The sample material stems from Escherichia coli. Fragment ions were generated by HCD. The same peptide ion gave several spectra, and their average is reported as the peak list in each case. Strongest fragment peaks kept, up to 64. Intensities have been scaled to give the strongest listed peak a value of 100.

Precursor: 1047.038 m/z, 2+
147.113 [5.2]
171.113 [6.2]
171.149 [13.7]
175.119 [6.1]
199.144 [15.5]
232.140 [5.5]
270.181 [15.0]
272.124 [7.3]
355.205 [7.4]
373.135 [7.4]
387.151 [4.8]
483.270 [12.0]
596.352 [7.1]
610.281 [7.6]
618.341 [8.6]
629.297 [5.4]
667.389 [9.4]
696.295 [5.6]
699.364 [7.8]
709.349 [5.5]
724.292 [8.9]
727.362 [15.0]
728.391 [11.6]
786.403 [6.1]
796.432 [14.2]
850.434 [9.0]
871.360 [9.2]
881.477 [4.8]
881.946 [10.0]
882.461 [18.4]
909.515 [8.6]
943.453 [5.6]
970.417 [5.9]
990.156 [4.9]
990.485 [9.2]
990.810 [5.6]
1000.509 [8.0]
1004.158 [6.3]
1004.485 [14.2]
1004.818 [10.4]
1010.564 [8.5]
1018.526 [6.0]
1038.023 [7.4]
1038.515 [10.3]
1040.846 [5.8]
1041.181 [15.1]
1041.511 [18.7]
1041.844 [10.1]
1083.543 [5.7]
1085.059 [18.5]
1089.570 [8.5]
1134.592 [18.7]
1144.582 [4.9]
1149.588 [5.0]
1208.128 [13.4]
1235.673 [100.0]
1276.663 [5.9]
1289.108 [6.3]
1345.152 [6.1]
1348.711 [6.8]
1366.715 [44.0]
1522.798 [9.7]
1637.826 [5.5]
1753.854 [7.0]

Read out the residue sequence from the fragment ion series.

Neutral mass 2092.061 Da (precursor m/z 1047.038, 2+).

y ions, from the C-terminus, starting at water plus a proton (19.018):
y1 147.113: +128.095 = K
y3 355.205: +208.092 = a gap that fits A + H (order open)
y4 483.270: +128.065 = Q
y5 596.352: +113.082 = L/I
y6 667.389: +71.037 = A
y7 796.432: +129.043 = E
y8 909.515: +113.083 = L/I
y9 1010.564: +101.049 = T
y11 1235.673: +225.109 = a gap that fits P + Q (order open)
y12 1366.715: +131.042 = M
y? 1522.798: +156.083 = a gap that fits R, or G + V (order open)
y? 1637.826: +115.028 = D
End of the y ladder to MH+: 455.24 = unidentified residues

b series, read from the N-terminus, starting from a proton (1.007):
b2 199.144: +198.137 = possibly V + V
b3 270.181: +71.037 = A
b? 727.362: +457.181 = unidentified residues

Given the precursor mass, the b ion at 270.181 and the y ion at 1637.826 break bonds that are 186.07 apart: a gap that fits W, or A + D, or E + G (order open)

What the steps support is [198.137 Da]A[186.07 Da]D[156.083 Da]M[225.109 Da]TLEALQ[208.092 Da]K; they leave the rest open. I and L are not distinguished.

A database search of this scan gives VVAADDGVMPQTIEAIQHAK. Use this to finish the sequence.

Gap 198.137 -> VV (198.137)
Gap 186.07 -> AD (186.064)
Gap 156.083 -> GV (156.090)
Gap 225.109 -> PQ (225.111)
Gap 208.092 -> HA (208.096)
Calculated mass 2092.062 Da; observed 2092.061 Da.

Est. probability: 99%
Peak identities:
147.113 → y1
171.113 → int. VA
171.149 → a2
199.144 → b2
270.181 → b3
272.124 → int. DGV
355.205 → y3
373.135 → int. AADD
387.151 → int. DDGV
483.270 → y4
596.352 → y5
610.281 → b7-H2O
618.341 → y11²⁺
667.389 → y6
699.364 → a8
709.349 → b8-H2O
727.362 → b8
796.432 → y7
909.515 → y8
1010.564 → y9
1235.673 → y11
1348.711 → y12-H2O
1366.715 → y12
1522.798 → y14
1637.826 → y15